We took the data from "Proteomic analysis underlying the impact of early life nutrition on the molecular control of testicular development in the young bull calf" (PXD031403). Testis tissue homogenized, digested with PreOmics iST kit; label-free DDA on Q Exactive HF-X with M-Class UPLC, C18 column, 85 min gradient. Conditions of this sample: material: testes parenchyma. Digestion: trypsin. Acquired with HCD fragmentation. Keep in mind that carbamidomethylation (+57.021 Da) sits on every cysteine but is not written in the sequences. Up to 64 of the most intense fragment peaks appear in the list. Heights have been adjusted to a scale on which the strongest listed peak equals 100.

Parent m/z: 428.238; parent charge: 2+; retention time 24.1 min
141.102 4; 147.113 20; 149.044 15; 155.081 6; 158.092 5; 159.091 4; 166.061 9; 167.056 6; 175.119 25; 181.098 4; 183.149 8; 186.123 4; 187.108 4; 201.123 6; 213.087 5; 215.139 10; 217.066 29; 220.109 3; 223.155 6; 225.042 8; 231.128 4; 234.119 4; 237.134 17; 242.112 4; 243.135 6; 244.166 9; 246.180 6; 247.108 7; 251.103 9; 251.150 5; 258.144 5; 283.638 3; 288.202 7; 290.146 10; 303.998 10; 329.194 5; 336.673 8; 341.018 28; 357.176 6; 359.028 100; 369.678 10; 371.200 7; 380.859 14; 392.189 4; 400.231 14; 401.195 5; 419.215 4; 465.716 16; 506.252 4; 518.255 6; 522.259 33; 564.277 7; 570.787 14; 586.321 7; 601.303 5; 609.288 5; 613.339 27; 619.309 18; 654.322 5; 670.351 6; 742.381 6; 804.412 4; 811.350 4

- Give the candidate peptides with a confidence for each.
  LENVAGPR
Assignment confidence: 99%

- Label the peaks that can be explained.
  175.119 [y(1)] | 329.194 [y(3)] | 400.231 [y(4)] | 613.339 [y(6)] | 742.381 [y(7)] | 243.135 [b(2)] | 357.176 [b(3)] | 158.092 [y(1)-NH3] | 215.139 [a(2)]